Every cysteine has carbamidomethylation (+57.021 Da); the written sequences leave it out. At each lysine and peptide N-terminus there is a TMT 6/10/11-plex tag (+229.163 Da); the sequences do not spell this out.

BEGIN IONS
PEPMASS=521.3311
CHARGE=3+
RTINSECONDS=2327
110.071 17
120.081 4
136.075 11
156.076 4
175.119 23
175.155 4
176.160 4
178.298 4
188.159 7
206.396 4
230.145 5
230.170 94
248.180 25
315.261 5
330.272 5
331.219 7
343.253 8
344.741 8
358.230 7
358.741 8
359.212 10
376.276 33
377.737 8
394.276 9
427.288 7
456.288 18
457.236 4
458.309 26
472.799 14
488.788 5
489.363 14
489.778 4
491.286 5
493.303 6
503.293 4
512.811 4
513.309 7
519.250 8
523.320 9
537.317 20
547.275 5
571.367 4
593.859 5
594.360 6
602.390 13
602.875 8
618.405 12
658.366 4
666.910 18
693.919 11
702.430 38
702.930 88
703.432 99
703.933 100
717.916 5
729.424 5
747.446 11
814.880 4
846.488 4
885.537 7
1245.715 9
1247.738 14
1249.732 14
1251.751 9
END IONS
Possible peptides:
1. EKVEELK	almost certain
PTMs: only the fixed ones | Formula: C62[13C]12H127N12[15N]3O20 | Calculated monoisotopic mass: 1560.9695 Da | Precursor error: +1.2 ppm | Intensity explained: 26% | Backbone bonds with an ion: 6 of 6 | Protein match: Structural maintenance of chromosomes protein 4 (Smc4, Q8CG47) | Protein positions: 421-427 | Species: Mus musculus
Marked peaks:
cleaved tag: 230.170
y1: 376.276
b5^2+: 537.317
y2: 489.363
b4^2+: 472.799
y6^2+: 602.390
y3: 618.405
y4: 747.446
b1: 359.212
b2^2+: 358.741
a1: 331.219
b6^2+ isotope: 594.360
b6^2+: 593.859

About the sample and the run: Species listed for the study: Homo sapiens and Mus musculus. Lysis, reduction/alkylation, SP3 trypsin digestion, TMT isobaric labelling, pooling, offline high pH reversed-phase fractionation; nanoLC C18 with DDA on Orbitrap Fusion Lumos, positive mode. Recorded for this sample: method: TMT isobaric labelling, high pH reversed-phase fractionation, nanoLC-MS/MS DDA; fraction: fraction 11. The digestion used trypsin. Fragmentation type: HCD.